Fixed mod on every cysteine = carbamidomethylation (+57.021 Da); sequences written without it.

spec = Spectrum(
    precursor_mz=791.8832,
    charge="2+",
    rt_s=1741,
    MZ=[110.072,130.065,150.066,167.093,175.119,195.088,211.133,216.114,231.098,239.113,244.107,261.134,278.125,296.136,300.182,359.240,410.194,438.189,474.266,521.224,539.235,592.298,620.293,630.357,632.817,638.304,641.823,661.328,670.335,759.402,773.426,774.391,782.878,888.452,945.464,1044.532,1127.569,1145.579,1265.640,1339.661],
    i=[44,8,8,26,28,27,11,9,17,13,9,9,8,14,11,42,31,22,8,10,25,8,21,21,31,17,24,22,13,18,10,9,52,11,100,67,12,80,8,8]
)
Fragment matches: [(175.119, "y1 +R"), (359.240, "y3 +AL"), (474.266, "y4 +D"), (630.357, "y6 +GV"), (759.402, "y7 +E"), (945.464, "y9 +GE"), (1044.532, "y10 +V"), (1145.579, "y11 +T"), (641.823, "y12^2 +H"), (1339.661, "y13 +G"), (670.335, "y13^2"), (244.107, "b2 +GW"), (438.189, "b4 +GH"), (539.235, "b5 +T"), (638.304, "b6 +V"), (1127.569, "y11-H2O"), (632.817, "y12-H2O^2"), (661.328, "y13-H2O^2"), (521.224, "b5-H2O"), (620.293, "b6-H2O"), (216.114, "a2"), (410.194, "a4"), (782.878, "parent-H2O^2"), (167.093, "internal GH-CO"), (195.088, "internal GH"), (239.113, "internal HT"), (278.125, "internal GHT-H2O"), (296.136, "internal GHT"), (110.072, "immonium H")]
Best hit: GWGHTVGEEGVDALR, 0.99
Mods: none
Formula: C68H103N21O23
Bonds covered: 10 of 14
Protein: Transporter (MXAN_6976, Q1CWY2)
Taxon: Myxococcus xanthus
Residues the ladder does not order: G1-W2, G7-E8, G10-V11, A13-L14

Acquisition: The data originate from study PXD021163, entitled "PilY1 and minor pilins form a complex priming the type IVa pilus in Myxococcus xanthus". Sample from Myxococcus xanthus DK 1622. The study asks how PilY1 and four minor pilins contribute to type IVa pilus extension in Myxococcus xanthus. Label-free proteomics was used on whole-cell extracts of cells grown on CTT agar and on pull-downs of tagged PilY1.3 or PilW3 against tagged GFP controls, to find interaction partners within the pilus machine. The sample: strain: DK1622 derivative. Cleaved with trypsin. Instrument of acquisition: Q Exactive.